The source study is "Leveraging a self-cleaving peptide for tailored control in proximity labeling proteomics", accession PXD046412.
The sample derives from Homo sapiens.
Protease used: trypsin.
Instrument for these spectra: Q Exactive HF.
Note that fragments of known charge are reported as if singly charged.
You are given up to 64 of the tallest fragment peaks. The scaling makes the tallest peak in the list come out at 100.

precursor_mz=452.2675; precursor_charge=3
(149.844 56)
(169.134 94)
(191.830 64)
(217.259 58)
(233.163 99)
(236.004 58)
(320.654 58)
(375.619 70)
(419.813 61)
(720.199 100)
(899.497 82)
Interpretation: M(+15.99)PAKDIKVALPR
Conf.: 60%
Alternatives: none close
Neutral mass: 1353.781 Da
Interpreted peaks: 899.497: b8